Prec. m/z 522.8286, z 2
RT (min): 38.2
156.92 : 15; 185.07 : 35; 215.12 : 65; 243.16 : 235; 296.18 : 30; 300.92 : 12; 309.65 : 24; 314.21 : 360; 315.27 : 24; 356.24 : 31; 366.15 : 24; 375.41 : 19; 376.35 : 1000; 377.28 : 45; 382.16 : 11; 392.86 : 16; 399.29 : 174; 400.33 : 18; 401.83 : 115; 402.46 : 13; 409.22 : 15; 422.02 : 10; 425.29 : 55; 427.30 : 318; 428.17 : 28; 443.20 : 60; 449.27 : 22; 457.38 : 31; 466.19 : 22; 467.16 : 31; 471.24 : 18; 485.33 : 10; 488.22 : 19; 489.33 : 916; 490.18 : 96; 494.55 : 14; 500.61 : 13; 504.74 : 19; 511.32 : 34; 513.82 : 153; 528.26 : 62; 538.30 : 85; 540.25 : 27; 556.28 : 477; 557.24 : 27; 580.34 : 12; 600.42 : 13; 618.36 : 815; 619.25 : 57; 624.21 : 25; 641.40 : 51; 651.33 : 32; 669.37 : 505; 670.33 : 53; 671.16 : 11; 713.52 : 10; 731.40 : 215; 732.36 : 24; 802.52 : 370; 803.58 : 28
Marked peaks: y1 at 376.35, y2 at 489.33, y3 at 618.36, y4 at 731.40, y5 at 802.52, y5^2 at 401.83, b2 at 243.16, b3 at 314.21, b4 at 427.30, b5 at 556.28, b6 at 669.37, b3-H2O at 296.18, b5-H2O at 538.30, b6-H2O at 651.33, a2 at 215.12, a4 at 399.29, a5 at 528.26, a6 at 641.40, precursor-H2O^2 at 513.82, y1 M+1 at 377.28, b4 M+1 at 428.17, y2 M+1 at 490.18, b5 M+1 at 557.24, y3 M+1 at 619.25, b6 M+1 at 670.33, y4 M+1 at 732.36, y5 M+1 at 803.58
Best hit: LEALELK(tmt)
Confidence: confident, 99%
Mods: a TMT 6/10/11-plex tag on K7 | Chemical formula: C45[13C]4H86N9[15N]O14 | Calculated monoisotopic mass: 1043.6430 Da | Precursor neutral mass: 1043.643 Da

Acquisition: The study's record names Homo sapiens and Mus musculus. Sample details: material: sorted blood reticulocytes; method: TMT multiplexed, SPS-MS3 with FAIMS; fraction: BPRP fraction 10. Digestion protease: trypsin. Fragmentation: CID. The fragment scans are low resolution (about ±0.5 m/z).